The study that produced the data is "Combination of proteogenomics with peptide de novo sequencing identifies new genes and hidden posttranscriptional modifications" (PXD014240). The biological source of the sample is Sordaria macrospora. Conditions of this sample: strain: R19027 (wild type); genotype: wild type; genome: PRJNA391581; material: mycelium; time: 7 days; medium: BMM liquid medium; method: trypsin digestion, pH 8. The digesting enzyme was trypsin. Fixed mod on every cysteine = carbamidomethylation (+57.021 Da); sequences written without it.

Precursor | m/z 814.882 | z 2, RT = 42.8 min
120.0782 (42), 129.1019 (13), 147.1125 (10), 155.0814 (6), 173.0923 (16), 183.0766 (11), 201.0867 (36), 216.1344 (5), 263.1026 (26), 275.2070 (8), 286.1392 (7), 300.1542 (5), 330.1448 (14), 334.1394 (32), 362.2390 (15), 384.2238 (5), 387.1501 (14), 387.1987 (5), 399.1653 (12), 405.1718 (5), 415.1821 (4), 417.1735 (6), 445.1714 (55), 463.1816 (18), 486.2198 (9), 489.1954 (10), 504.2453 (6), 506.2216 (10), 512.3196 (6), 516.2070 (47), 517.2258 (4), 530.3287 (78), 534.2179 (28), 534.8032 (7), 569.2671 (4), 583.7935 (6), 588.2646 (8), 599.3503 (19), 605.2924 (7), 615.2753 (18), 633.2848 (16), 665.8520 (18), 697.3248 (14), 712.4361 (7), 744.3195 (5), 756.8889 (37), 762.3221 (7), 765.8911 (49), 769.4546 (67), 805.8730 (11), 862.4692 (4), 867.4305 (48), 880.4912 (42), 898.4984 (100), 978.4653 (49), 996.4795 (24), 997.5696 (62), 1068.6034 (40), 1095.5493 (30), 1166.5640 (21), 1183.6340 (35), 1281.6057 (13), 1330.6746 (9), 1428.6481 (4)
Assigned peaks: 147.1125 y1, 275.2070 y2, 362.2390 y3, 530.3287 y5, 697.3248 y6, 867.4305 y8, 996.4795 y9, 1095.5493 y10, 583.7935 y11²⁺, 1281.6057 y12, 201.0867 b2, 463.1816 b4, 534.2179 b5, 633.2848 b6, 762.3221 b7, 129.1019 y1-H2O, 512.3196 y5-H2O, 599.3503 y6-H3PO4, 712.4361 y7-H3PO4, 769.4546 y8-H3PO4, 898.4984 y9-H3PO4, 978.4653 y9-H2O, 997.5696 y10-H3PO4, 1068.6034 y11-H3PO4, 534.8032 y11-H3PO4²⁺, 1183.6340 y12-H3PO4, 665.8520 y13-H3PO4²⁺, 183.0766 b2-H2O, 330.1448 b3-H2O, 445.1714 b4-H2O, 516.2070 b5-H2O, 615.2753 b6-H2O, 744.3195 b7-H2O, 173.0923 a2, 506.2216 a5, 605.2924 a6, 765.8911 p-H3PO4²⁺, 805.8730 p-H2O²⁺, 216.1344 int SK, 263.1026 int FD, 286.1392 int DAV, 300.1542 int AVE, 334.1394 int AFD, 384.2238 int PASK, 415.1821 int DAVE, 120.0782 Imm-F
Peptide matches:
1. EAFDAVEGLS[+79.9663]PASKK	99%
Modified residues: phosphorylation on S10
Molecular formula: C68H110N17O27P
Calculated mass: 1627.7495 Da
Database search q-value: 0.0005
From protein: Uncharacterized protein (SMACR_07064, A0A8S9A0S4)
Taxon: Sordaria macrospora
Observed mass: 1627.749 Da
Residues whose order the peaks leave open: E1-A2, G8-L9, P11-A12